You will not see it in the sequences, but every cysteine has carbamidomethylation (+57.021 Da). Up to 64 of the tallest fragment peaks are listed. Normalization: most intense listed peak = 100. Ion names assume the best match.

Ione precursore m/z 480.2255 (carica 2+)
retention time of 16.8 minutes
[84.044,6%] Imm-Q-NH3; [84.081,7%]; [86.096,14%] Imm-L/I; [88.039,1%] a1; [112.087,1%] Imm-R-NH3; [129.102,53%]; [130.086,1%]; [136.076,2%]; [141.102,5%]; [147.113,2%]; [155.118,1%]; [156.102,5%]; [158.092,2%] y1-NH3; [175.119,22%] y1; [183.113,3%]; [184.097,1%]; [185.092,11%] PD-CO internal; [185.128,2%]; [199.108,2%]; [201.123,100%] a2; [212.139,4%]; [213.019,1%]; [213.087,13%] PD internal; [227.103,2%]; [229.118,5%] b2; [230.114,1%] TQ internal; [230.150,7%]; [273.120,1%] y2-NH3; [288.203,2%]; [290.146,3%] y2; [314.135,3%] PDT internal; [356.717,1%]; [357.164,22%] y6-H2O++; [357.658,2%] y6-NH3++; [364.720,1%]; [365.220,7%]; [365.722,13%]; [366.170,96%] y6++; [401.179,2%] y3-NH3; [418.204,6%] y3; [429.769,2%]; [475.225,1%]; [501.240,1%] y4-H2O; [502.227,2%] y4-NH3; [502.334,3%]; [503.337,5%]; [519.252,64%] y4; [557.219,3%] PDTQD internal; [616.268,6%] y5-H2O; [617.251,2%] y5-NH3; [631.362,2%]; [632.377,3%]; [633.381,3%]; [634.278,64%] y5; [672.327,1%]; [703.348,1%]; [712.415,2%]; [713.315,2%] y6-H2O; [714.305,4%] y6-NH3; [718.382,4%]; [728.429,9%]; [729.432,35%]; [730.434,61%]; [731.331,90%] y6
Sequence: DIPDTQDR (confidence 99%)
Modifications: none
Mass error: +0.9 ppm
Intensity explained: 68%
Bond coverage: 6 of 7
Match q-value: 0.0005
Protein: Transmembrane protein (KIW84_034580, A0A9D5B4J9)
Species: Pisum sativum

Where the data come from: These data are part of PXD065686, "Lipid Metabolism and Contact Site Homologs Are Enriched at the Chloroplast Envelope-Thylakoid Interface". Derived from Lathyrus oleraceus. Experimental condition: material: chloroplast membrane fraction; extract: sucrose gradient membrane fraction, in-gel tryptic digest. Enzyme used for proteolysis: trypsin. Instrument used: Orbitrap Eclipse.